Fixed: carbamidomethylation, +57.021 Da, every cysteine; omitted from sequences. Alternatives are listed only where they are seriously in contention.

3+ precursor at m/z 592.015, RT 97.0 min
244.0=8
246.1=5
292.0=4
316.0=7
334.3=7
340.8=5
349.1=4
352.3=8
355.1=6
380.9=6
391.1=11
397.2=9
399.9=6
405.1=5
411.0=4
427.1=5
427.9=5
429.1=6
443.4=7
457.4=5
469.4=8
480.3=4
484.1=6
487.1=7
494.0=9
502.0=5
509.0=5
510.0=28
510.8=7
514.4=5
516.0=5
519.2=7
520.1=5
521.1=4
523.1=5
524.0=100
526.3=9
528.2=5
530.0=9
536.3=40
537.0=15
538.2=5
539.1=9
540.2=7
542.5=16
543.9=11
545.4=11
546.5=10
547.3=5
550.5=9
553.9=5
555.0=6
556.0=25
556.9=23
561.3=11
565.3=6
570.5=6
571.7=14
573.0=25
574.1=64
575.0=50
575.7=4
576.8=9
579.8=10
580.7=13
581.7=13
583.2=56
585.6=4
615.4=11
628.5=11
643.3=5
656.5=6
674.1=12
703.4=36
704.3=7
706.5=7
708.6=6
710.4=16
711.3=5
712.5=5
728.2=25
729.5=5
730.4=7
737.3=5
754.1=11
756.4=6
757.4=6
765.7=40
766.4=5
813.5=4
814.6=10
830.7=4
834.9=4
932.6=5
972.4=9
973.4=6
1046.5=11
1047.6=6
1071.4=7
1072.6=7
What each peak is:
y9^2	524.0
b10^2	536.3
y14^2 or b14^2	765.7
y6	703.4
b7	728.2
b7-18	710.4
y10^2	580.7
y3	391.1
b6	615.4
b12^2	628.5
y9	1046.5
b15^2	814.6
b9	972.4
y2	244.0
y6 M+1	704.3
y4	519.2
b4	429.1
y9 M+1	1047.6
b9 M+1	973.4
b7-18 M+1	711.3
Plausible peptides:
  IMAISVIPFVIAQFPK	99%
Molecular formula: C87H140N18O19S; Theoretical neutral mass: 1773.0263 Da; Backbone bonds with an ion: 9 of 15; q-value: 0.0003; Order taken from the database: I1-I4, S5-V6, P8-F9, I11-A12

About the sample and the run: Peptides were produced with trypsin as the protease. Fragmentation by CID. Fragments were measured at unit resolution, so match them within 0.5 m/z.